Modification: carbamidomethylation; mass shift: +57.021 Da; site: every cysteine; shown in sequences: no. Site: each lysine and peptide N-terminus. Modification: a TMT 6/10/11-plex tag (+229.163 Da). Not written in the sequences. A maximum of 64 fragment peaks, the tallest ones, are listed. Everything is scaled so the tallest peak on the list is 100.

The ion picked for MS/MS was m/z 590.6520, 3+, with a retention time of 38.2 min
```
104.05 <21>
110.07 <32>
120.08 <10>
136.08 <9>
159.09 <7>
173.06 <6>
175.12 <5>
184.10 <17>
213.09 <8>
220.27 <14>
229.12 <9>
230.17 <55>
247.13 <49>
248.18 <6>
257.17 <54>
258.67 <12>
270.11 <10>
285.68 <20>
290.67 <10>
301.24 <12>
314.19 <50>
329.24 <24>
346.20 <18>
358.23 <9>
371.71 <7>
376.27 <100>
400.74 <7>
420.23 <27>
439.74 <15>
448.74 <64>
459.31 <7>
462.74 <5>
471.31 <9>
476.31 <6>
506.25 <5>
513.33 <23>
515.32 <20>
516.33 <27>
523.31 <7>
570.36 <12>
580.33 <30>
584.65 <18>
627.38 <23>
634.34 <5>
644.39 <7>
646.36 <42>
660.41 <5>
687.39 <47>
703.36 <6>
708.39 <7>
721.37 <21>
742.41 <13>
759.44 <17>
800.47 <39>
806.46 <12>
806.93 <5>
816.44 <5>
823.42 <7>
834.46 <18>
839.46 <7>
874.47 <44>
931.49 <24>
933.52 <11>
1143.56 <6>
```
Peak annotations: {"104.05": "Imm-M", "110.07": "Imm-H", "159.09": "Imm-W", "173.06": "int. DG", "213.09": "int. PD", "229.12": "int. LD", "230.17": "tag ion", "257.17": "y2^2+", "270.11": "int. DGP", "285.68": "y3^2+", "301.24": "a1", "314.19": "y4^2+", "329.24": "b1", "371.71": "y5^2+", "376.27": "y1", "420.23": "y6^2+", "439.74": "y7-18^2+", "448.74": "y7^2+", "506.25": "y8^2+", "513.33": "y2", "515.32": "b2", "570.36": "y3", "584.65": "precursor-18^3+", "627.38": "y4", "646.36": "b3", "742.41": "y5", "759.44": "b4", "839.46": "y6", "874.47": "b5", "931.49": "b6", "1143.56": "b8"}
Ranking:
1. VWMLDGPDGGHK - 99%
Mods: only the fixed ones
Monoisotopic mass: 1768.9336 Da
Error: +0.3 ppm
Bond coverage: 11 of 11
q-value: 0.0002
Precursor neutral mass: 1768.934 Da
Residues whose order the peaks leave open: none

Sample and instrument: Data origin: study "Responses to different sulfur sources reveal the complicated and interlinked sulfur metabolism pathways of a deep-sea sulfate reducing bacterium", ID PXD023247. Taxon: Oceanidesulfovibrio marinus. The sample: run type: fraction series; strain: CS1; material: cells. The proteins had been digested by trypsin. MS instrument: Q Exactive Plus | fragmentation: HCD.